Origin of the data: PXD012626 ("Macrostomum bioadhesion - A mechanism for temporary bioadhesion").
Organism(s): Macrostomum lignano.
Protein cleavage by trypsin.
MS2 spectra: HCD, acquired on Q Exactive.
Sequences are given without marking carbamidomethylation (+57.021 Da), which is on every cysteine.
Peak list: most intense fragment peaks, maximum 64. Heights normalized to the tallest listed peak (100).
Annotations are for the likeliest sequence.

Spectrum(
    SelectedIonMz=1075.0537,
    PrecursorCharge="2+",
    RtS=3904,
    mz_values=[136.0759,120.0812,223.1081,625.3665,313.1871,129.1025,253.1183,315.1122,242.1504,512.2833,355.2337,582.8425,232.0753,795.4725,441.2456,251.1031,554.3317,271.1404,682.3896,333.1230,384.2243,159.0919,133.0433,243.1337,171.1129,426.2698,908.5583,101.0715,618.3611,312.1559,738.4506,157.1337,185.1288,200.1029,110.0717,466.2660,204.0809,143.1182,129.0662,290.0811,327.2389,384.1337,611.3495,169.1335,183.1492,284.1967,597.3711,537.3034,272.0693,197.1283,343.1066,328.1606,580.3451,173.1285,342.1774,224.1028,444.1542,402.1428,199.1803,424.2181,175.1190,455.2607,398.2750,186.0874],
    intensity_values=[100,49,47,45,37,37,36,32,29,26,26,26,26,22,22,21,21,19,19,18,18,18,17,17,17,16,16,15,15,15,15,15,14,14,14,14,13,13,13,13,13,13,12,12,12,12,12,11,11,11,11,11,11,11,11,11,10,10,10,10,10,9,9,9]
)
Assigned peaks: 136.0759 Y immonium; 625.3665 b7; 313.1871 int(QAL); 253.1183 y2; 315.1122 int(CAT-H2O); 242.1504 int(GIA); 355.2337 b4; 795.4725 b9; 554.3317 b6; 271.1404 int(AAQ); 333.1230 int(CAT); 384.2243 int(IAAQ); 133.0433 C(cam) immonium; 171.1129 b2; 426.2698 b5; 908.5583 b10; 101.0715 Q immonium; 738.4506 b8; 143.1182 a2; 327.2389 a4; 284.1967 b3; 597.3711 a7; 537.3034 b6-NH3; 328.1606 int(GQAA); 342.1774 int(AAQA); 398.2750 a5
Best candidate: IGIAAQALGIGQAALECATSYA (0.90)
Calculated monoisotopic mass: 2148.0885 Da | Share of listed intensity explained: 48% | Bond coverage: 10 of 21 | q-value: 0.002 | Observed mass: 2148.093 Da | Specificity: one end was not made by the enzyme | Residues whose order the peaks leave open: I1-G2, G11-S20, Y21-A22